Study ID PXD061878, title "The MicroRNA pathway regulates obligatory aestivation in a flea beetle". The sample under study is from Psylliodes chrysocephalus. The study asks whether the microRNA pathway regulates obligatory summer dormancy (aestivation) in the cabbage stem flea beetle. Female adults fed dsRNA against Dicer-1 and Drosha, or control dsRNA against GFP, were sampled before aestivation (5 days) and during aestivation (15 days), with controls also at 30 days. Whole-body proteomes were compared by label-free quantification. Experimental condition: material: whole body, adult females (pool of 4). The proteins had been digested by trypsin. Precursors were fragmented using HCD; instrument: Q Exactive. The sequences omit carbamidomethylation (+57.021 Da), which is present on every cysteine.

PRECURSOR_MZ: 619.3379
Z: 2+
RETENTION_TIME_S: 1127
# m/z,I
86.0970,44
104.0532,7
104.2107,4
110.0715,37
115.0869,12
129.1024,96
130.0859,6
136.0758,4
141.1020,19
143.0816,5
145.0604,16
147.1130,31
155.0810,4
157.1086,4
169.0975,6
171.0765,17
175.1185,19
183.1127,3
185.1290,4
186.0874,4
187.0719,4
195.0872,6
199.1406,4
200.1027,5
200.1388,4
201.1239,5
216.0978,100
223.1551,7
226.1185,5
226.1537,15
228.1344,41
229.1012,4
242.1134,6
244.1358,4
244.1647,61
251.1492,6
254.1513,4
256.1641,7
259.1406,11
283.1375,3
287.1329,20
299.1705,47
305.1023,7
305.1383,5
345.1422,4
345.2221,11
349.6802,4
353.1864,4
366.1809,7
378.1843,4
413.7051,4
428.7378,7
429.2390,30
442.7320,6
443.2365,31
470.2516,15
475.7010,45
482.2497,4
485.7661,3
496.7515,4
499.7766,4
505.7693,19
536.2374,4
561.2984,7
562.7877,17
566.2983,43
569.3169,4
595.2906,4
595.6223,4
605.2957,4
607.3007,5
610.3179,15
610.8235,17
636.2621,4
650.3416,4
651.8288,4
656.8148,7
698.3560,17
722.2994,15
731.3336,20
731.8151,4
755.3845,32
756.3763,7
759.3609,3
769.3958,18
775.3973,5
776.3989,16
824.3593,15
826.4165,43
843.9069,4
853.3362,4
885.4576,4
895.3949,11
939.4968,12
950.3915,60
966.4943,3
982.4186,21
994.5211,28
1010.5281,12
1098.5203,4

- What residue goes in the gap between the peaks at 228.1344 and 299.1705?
  Here the gap is 71.0361, a match for alanine (A) with its residue mass of 71.0371.

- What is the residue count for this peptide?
  Its length is 12 residues.

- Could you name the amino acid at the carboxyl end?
  Arginine (R).

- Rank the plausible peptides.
  LNALAGHTDAVR, almost certain

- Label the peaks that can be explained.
  86.0970 = imm(L/I); 110.0715 = imm(H); 157.1086 = y1-18; 175.1185 = y1; 200.1388 = a2; 228.1344 = b2; 256.1641 = internal ALA; 299.1705 = b3; 345.2221 = y3; 349.6802 = y6^2+; 413.7051 = y8^2+; 470.2516 = y9^2+; 505.7693 = y10^2+; 561.2984 = y5; 562.7877 = y11^2+; 610.8235 = p-17^2+; 698.3560 = y6; 755.3845 = y7; 826.4165 = y8; 939.4968 = y9; 1010.5281 = y10